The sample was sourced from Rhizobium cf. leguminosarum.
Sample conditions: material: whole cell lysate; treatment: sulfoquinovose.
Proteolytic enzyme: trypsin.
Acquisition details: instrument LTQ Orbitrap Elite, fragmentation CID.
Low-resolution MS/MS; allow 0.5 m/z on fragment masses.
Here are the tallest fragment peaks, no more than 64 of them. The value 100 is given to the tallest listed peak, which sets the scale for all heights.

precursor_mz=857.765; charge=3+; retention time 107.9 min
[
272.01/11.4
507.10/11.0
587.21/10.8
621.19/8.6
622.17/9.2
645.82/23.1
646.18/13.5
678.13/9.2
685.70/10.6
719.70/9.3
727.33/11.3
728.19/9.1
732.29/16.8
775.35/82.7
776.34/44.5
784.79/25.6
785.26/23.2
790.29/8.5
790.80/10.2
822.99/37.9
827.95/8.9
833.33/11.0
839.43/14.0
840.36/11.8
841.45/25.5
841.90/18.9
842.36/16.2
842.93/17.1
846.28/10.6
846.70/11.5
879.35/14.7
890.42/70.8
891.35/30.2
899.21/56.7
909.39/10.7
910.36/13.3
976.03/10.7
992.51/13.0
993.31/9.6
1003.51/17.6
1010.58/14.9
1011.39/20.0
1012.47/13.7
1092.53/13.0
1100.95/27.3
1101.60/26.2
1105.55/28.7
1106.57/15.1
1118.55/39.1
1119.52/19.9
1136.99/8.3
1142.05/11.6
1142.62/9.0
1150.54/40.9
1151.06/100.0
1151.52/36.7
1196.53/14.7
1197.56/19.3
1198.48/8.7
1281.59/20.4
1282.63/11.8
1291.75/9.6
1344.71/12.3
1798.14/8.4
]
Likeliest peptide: VDRDFVFLLNAYDIDPGSYVPR
Estimated probability: 99%
Modifications: none | Elemental formula: C119H175N29O35 | Share of listed intensity explained: 58% | Bond coverage: 11 of 21 | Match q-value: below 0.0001 | Order not fixed by the main ion series: V1-V6, N10-A11, P16-G17, S18-V20, P21-R22
Fragment ions: 272.01 [y2], 621.19 [y5], 775.35 [y7], 890.42 [y8], 1003.51 [y9], 1118.55 [y10], 1281.59 [y11], 790.80 [y14^2], 732.29 [b6], 879.35 [b7], 992.51 [b8], 1105.55 [b9], 645.82 [b11^2], 727.33 [b12^2], 784.79 [b13^2], 841.45 [b14^2], 899.21 [b15^2], 976.03 [b17^2], 1151.06 [b20^2], 1010.58 [b18-H2O^2], 1100.95 [y19^2 or b19^2], 1142.05 [b20-NH3^2 or b20-H2O^2], 776.34 [y7 iso1], 891.35 [y8 iso1], 1106.57 [b9 iso1], 1119.52 [y10 iso1], 1282.63 [y11 iso1]